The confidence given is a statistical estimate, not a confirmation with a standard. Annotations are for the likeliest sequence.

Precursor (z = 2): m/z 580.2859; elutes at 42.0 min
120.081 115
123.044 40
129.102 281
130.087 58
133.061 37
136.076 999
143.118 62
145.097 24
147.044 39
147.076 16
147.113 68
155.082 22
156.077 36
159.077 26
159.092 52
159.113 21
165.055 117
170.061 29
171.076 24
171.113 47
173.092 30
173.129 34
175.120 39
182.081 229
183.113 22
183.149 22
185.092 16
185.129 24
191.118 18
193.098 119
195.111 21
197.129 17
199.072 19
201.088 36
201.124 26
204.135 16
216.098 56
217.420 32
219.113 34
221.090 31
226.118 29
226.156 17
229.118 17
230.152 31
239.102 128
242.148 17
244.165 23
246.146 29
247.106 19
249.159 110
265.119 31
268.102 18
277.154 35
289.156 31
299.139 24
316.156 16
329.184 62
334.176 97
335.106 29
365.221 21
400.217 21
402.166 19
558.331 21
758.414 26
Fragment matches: 182.08 is y1 +Y, 239.10 is y2 +G, 402.17 is y3 +Y, 230.15 is b2 +TK, 558.33 is b5 +SQL, 758.41 is b7 +AE, 329.18 is SQL internal, 136.08 is imm(Y)
Assignment: TKSQLAEYGY [98%]
Monoisotopic mass: 1158.5557 Da | Backbone bonds with an ion: 5 of 9 | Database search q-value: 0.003 | Neutral mass: 1158.557 Da | Order not shown by the fragments: T1-K2, S3-L5, A6-E7

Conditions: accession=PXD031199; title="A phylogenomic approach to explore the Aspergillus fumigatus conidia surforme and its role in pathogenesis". Conditions of this sample: material: conidial surface peptides (trypsin shaving); medium: potato dextrose agar. The peptides result from digestion with trypsin. The mass spectrometer was Q Exactive HF.